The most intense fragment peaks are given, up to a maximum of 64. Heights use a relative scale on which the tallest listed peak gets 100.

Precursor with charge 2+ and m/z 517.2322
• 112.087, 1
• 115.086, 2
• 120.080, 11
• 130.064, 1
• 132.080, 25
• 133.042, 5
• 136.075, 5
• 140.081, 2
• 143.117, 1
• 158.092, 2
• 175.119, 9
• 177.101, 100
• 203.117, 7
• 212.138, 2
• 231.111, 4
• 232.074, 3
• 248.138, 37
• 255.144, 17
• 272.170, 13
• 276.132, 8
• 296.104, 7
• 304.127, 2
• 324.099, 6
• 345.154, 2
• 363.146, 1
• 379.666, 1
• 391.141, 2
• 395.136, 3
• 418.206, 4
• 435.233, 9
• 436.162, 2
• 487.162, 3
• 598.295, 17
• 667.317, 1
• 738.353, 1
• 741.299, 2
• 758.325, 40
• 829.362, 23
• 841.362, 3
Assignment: [+57.0215]-FAC[+57.0215]YYPR 0.85
Elemental formula: C48H64N12O12S; Calculated mass: 1032.4487 Da; Matched intensity: 85%; Bonds covered: 6 of 6; Order taken from the database: none
Peak labels: {"175.119": "y1", "272.170": "y2", "435.233": "y3", "598.295": "y4", "758.325": "y5", "379.666": "y5^2+", "829.362": "y6", "276.132": "b2", "436.162": "b3", "158.092": "y1-NH3", "255.144": "y2-NH3", "418.206": "y3-NH3", "741.299": "y5-NH3", "177.101": "a1", "248.138": "a2", "232.074": "int. AC[+57.0215]", "296.104": "int. C[+57.0215]Y-CO", "324.099": "int. C[+57.0215]Y", "395.136": "int. AC[+57.0215]Y", "487.162": "int. C[+57.0215]YY", "112.087": "imm R-NH3", "120.080": "imm F", "133.042": "imm C(cam)", "136.075": "imm Y"}

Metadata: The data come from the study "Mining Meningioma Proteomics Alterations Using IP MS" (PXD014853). The sample material stems from Homo sapiens. Recorded for this sample: material: brain tumor tissue lysate; treatment: immunoprecipitation with anti-ANXA2 antibody; extract: ANXA2 immunoprecipitate, SDS-PAGE separated. Proteins were digested with trypsin. Spectra were recorded on Q Exactive using HCD fragmentation.